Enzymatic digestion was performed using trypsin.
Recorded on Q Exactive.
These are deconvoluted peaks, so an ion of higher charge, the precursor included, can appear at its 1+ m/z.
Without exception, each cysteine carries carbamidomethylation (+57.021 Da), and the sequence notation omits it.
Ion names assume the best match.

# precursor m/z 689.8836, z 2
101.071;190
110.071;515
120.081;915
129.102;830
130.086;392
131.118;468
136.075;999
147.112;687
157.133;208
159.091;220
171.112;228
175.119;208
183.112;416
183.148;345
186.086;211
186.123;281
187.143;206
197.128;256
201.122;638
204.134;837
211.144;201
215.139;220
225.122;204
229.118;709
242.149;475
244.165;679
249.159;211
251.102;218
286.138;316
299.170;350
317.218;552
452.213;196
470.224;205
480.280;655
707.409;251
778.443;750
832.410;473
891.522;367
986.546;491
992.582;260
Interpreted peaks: 147.112 y1 +K, 204.134 y2 +G, 317.218 y3 +L, 480.280 y4 +Y, 707.409 y6 +NI, 778.443 y7 +A, 891.522 y8 +L, 992.582 y9 +T, 229.118 b2 +LD, 286.138 b3 +G, 129.102 y1-H2O, 130.086 y1-NH3, 186.123 y2-H2O, 470.224 b5-H2O, 201.122 a2, 171.112 int LG, 186.086 int AN, 187.143 int TL-CO, 197.128 int TL-H2O, 215.139 int TL, 299.170 int LAN, 136.075 imm(Y)
Likeliest peptide: LDGTTLANIYLGK, very strong
Calculated monoisotopic mass: 1377.7504 Da
Error: +1.6 ppm
Intensity explained: 61%
Observed mass: 1377.753 Da
Order not shown by the fragments: L1-D2, N8-I9